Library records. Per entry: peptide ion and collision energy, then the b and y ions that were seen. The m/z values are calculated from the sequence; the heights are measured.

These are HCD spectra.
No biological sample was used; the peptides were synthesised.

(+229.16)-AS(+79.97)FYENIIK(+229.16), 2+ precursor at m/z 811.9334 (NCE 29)
(301.207 38) = b1
(376.276 100) = y1
(468.206 30) = b2
(489.360 46) = y2
(602.444 22) = y3
(615.274 3) = b3
(716.487 38) = y4
(778.337 15) = b4
(845.529 30) = y5
(907.380 14) = b5
(1008.593 29) = y6
(1021.423 12) = b6
(1134.507 18) = b7
(1155.661 42) = y7
(1247.591 18) = b8
(1322.660 6) = y8

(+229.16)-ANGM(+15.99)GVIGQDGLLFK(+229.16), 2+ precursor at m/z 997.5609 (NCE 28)
(301.207 19) = b1
(376.276 67) = y1
(415.250 16) = b2
(472.272 4) = b3
(523.344 38) = y2
(619.307 10) = b4
(636.428 23) = y3
(676.329 6) = b5
(775.397 25) = b6
(806.534 100) = y5
(888.481 31) = b7
(921.561 13) = y6
(945.503 6) = b8
(1049.619 5) = y7
(1073.561 6) = b9
(1106.641 35) = y8
(1188.588 30) = b10
(1219.725 15) = y9
(1358.694 5) = b12
(1375.815 6) = y11
(1471.778 6) = b13

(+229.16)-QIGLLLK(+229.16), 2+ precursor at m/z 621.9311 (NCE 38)
(358.229 100) = b1
(376.276 52) = y1
(443.320 10) = y6 2+
(471.313 29) = b2
(489.360 29) = y2
(528.334 19) = b3
(602.444 21) = y3
(641.418 23) = b4
(715.528 6) = y4
(754.502 19) = b5
(772.549 27) = y5
(867.586 9) = b6
(885.633 20) = y6

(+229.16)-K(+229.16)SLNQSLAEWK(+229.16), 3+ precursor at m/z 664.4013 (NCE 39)
(294.218 7) = b1 2+
(337.734 18) = b2 2+
(376.276 60) = y1
(394.276 17) = b3 2+
(451.297 46) = b4 2+
(515.326 71) = b5 2+
(558.843 100) = b6 2+
(562.355 66) = y2
(587.428 10) = b1
(615.385 34) = b7 2+
(650.903 30) = b8 2+
(691.398 30) = y3
(715.424 19) = b9 2+
(762.435 48) = y4
(787.544 4) = b3
(808.464 2) = b10 2+
(875.519 14) = y5
(901.587 10) = b4
(962.551 12) = y6
(1029.646 4) = b5
(1090.609 3) = y7
(1116.678 4) = b6
(1204.652 2) = y8
(1229.762 2) = b7
(1300.799 2) = b8
(1404.768 2) = y10
(1429.842 2) = b9

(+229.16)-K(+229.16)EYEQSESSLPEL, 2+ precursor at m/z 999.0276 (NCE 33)
(261.145 6) = y2
(358.197 84) = y3
(471.281 7) = y4
(587.428 4) = b1
(612.337 9) = b6 2+
(676.859 35) = b7 2+
(716.471 6) = b2
(720.375 51) = b8 2+
(763.891 100) = b9 2+
(820.433 35) = b10 2+
(868.959 2) = b11 2+
(879.534 2) = b3
(933.480 6) = b12 2+
(1008.577 6) = b4
(1136.635 4) = b5
(1223.667 2) = b6
(1352.710 4) = b7
(1439.742 3) = b8
(1526.774 8) = b9
(1639.858 7) = b10

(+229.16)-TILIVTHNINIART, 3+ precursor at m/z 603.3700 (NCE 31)
(120.066 4) = y1
(331.218 8) = b1
(347.204 4) = y3
(444.302 21) = b2
(460.288 8) = y4
(469.762 58) = y8 2+
(504.326 38) = b7 2+
(520.286 42) = y9 2+
(557.386 54) = b3
(561.348 71) = b8 2+
(574.331 50) = y5
(617.890 17) = b9 2+
(670.470 92) = b4
(674.911 8) = b10 2+
(687.415 58) = y6
(769.539 46) = b5
(801.458 100) = y7
(870.586 50) = b6
(938.517 33) = y8
(1039.564 29) = y9

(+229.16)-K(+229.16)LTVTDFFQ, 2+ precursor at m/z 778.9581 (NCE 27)
(147.076 15) = y1
(294.145 19) = y2
(441.213 3) = y3
(450.818 6) = b4 2+
(501.342 6) = b5 2+
(556.240 1) = y4
(558.855 70) = b6 2+
(587.428 3) = b1
(632.389 64) = b7 2+
(657.288 2) = y5
(700.512 2) = b2
(705.924 100) = b8 2+
(801.560 2) = b3
(900.628 6) = b4
(1001.676 2) = b5
(1116.703 6) = b6
(1263.771 8) = b7
(1410.840 4) = b8

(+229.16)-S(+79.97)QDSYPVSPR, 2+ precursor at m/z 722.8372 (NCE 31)
(175.119 31) = y1
(272.172 45) = y2
(359.204 28) = y3
(397.169 28) = b1
(458.272 3) = y4
(525.227 2) = b2
(555.325 67) = y5
(640.254 38) = b3
(718.388 23) = y6
(727.286 6) = b4
(805.420 100) = y7
(890.349 10) = b5
(920.447 16) = y8
(1048.506 23) = y9
(1086.471 9) = b7

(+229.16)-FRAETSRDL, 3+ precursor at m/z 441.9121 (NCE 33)
(267.173 100) = b2 2+
(367.213 67) = b4 2+
(377.239 33) = b1
(490.262 67) = y4
(591.310 67) = y5

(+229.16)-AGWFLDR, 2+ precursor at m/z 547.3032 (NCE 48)
(175.119 100) = y1
(290.146 6) = y2
(301.207 16) = b1
(358.229 40) = b2
(403.230 4) = y3
(544.308 37) = b3
(550.298 4) = y4
(691.377 9) = b4
(793.399 3) = y6

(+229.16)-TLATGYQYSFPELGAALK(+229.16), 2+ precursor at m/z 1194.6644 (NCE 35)
(331.218 33) = b1
(376.276 53) = y1
(444.302 32) = b2
(489.360 30) = y2
(515.339 43) = b3
(560.397 30) = y3
(616.387 26) = b4
(631.434 12) = y4
(673.408 28) = b5
(688.456 37) = y5
(801.540 25) = y6
(836.472 32) = b6
(858.464 3) = y13 2+
(930.582 5) = y7
(964.530 47) = b7
(1027.635 100) = y8
(1127.593 30) = b8
(1174.703 22) = y9
(1214.625 33) = b9
(1261.735 28) = y10
(1361.694 28) = b10
(1424.799 20) = y11
(1552.857 10) = y12
(1587.789 7) = b12
(1700.873 6) = b13
(1715.921 4) = y13
(1772.942 8) = y14
(1828.932 4) = b15
(1873.990 5) = y15
(1899.969 2) = b16
(1945.027 4) = y16

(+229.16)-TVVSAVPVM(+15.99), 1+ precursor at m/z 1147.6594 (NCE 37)
(166.053 8) = y1
(265.122 5) = y2
(331.218 28) = b1
(362.174 9) = y3
(430.286 42) = b2
(461.243 1) = y4
(529.355 42) = b3
(616.387 100) = b4
(687.424 88) = b5
(786.492 33) = b6
(883.545 1) = b7